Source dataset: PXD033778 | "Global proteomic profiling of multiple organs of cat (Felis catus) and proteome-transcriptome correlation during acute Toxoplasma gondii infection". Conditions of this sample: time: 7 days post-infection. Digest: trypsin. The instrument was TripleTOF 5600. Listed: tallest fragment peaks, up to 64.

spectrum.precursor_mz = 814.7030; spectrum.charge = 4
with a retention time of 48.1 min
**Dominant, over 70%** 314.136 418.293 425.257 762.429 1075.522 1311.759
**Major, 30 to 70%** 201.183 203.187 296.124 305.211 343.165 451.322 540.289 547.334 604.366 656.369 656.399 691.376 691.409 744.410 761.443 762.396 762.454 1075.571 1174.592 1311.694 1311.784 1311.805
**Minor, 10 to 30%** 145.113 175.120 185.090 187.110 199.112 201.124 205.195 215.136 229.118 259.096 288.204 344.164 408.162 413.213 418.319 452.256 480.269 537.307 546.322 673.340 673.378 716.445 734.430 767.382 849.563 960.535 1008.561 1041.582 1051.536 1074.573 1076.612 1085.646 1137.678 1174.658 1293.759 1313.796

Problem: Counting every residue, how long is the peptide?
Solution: Number of residues: 24.

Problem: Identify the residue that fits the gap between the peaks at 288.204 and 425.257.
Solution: The gap amounts to 137.053; the matching residue is histidine (H) at residue mass 137.059.

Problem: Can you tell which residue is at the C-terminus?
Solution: R (arginine).

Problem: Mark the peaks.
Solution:
mz,ion
175.120,y1
288.204,y2
296.124,internal PTD-H2O
305.211,cleaved tag
314.136,internal PTD
418.293,b1
425.257,y3
540.289,y4
547.334,b2
604.366,b3
656.399,y8 2+
673.378,b4-H2O
734.430,a5
744.410,b5-H2O
762.429,b5
960.535,b7
1041.582,y15 2+
1075.571,b8
1293.759,y8-H2O
1311.759,y8

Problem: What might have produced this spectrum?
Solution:
  (+304.21)-LEGSAPTDVLDNLTTIPELK(+304.21)DHLR, high

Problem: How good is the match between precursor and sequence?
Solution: theoretical_mz=814.7066; error=-4.4 ppm.

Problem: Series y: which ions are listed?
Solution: y1, y2, y3, y4, y8 and y15.

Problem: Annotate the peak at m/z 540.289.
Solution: m/z 540.289 is y4: the last 4 residues (DHLR), charge 1+.

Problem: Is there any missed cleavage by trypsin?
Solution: It contains 1, located after K20.